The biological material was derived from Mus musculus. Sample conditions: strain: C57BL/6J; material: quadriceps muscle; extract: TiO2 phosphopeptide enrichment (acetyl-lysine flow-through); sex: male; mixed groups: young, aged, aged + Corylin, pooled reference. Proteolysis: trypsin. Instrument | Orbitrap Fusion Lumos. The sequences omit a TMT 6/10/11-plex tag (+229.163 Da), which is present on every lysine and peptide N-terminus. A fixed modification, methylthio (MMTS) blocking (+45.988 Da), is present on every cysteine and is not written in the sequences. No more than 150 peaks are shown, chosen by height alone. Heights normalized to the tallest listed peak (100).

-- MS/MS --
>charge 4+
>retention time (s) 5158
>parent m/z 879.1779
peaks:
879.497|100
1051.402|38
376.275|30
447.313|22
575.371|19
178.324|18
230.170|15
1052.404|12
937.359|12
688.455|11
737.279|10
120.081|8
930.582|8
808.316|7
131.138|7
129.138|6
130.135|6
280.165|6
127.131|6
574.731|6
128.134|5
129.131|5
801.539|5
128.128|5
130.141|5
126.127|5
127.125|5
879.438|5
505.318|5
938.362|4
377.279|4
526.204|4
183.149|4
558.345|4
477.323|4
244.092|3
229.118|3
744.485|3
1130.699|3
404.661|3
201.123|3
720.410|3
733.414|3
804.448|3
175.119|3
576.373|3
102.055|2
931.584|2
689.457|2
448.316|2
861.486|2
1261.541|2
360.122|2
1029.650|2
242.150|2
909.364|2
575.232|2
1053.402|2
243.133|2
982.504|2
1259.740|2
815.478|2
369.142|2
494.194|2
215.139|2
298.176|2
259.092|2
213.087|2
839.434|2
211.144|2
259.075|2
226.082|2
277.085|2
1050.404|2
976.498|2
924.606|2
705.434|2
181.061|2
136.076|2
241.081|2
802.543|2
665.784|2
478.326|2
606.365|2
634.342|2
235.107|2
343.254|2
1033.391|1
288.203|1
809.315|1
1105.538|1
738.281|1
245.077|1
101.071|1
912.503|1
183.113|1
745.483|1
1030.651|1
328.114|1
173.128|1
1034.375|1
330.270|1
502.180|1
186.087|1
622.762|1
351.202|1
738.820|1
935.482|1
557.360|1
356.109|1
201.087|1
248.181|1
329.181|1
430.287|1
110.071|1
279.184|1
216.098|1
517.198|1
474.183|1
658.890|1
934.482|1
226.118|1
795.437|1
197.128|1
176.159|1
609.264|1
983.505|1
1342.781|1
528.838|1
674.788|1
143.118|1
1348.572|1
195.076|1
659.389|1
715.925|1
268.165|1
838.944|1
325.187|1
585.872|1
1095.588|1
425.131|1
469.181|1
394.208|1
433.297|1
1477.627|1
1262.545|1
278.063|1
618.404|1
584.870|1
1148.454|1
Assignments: 376.275 y1; 447.313 y2; 575.371 y3; 688.455 y4; 801.539 y5; 930.582 y6; 1029.650 y7; 1130.699 y8; 1259.740 y9; 494.194 b2; 737.279 b4; 808.316 b5; 937.359 b6; 1051.402 b7; 1148.454 b8; 1261.541 b9; 1348.572 b10; 430.287 y2-NH3; 557.360 y3-H2O; 558.345 y3-NH3; 1342.781 y10-CH4SO; 1033.391 b7-H2O; 1034.375 b7-NH3; 909.364 a6; 173.128 int. LS-CO; 183.113 int. LS-H2O; 183.149 int. PL-CO; 186.087 int. QG; 201.087 int. AQ[Deamidated]; 201.123 int. LS; 211.144 int. PL; 215.139 int. EL-CO; 216.098 int. SAG; 229.118 int. VE; 242.150 int. LQ; 243.133 int. EL; 244.092 int. DQ; 259.075 int. M[Oxidation]E-H2O; 277.085 int. M[Oxidation]E; 278.063 int. GAC; 280.165 int. PLS-H2O; 298.176 int. PLS; 325.187 int. NPL; 329.181 int. LSAG; 101.071 Imm-Q; 102.055 Imm-E; 230.170 tag ion; 126.127 reporter; 127.125 reporter; 127.131 reporter; 128.128 reporter; 128.134 reporter; 129.131 reporter; 129.138 reporter; 130.135 reporter; 130.141 reporter; 131.138 reporter; 377.279 y1 isotope; 448.316 y2 isotope; 576.373 y3 isotope; 689.457 y4 isotope; 738.281 b4 isotope; 802.543 y5 isotope; 809.315 b5 isotope; 931.584 y6 isotope; 938.362 b6 isotope; 1030.651 y7 isotope; 1052.404 b7 isotope; 1053.402 b7 2nd isotope; 1262.545 b9 isotope
Sequences that fit:
- CDQDAQ[Deamidated]NPLSAGLQGACLM[Oxidation]ETVELLQAK | 98%
Modifications: deamidation on Q6 and oxidation on M19
Elemental formula: C140[13C]8H247N35[15N]2O50S5
Precursor mass error: +2.6 ppm
Taxon: Mus musculus
Precursor neutral mass: 3512.682 Da